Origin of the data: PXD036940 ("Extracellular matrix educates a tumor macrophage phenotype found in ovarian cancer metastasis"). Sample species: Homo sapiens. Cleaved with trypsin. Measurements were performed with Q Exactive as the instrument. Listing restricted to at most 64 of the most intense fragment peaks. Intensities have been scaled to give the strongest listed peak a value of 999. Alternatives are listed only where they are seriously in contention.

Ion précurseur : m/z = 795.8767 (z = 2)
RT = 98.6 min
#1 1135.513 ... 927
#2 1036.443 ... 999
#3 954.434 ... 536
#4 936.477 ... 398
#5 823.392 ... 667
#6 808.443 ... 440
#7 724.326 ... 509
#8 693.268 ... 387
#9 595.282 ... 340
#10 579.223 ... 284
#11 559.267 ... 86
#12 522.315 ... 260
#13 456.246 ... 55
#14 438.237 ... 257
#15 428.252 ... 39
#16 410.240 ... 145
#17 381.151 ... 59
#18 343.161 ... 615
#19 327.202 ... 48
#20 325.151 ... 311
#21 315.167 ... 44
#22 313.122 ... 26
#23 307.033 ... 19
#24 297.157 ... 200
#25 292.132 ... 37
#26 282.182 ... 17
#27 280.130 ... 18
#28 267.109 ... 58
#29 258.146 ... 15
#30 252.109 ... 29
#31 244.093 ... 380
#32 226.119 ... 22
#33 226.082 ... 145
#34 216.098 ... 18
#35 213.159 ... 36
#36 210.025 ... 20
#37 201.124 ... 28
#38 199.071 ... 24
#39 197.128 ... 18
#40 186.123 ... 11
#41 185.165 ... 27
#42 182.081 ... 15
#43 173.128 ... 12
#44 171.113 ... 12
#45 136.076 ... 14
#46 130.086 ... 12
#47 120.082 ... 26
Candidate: ENVLVETLNHEMY
Confidence: 99%
Also possible: n/a
Error: -0.4 ppm
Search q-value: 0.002
Taxon: Homo sapiens
Specificity: one end was not made by the enzyme
Ions assigned: 136.076 = imm Y | 182.081 = y1 | 185.165 = VL-28 internal | 213.159 = VL internal | 216.098 = a2 | 226.082 = b2-18 | 244.093 = b2 | 252.109 = NH internal | 267.109 = HE internal | 313.122 = y2 | 315.167 = a3 | 325.151 = b3-18 | 327.202 = NVL internal | 343.161 = b3 | 381.151 = NHE internal | 428.252 = a4 | 438.237 = b4-18 | 456.246 = b4 | 579.223 = y4 | 693.268 = y5 | 1036.443 = y8 | 1135.513 = y9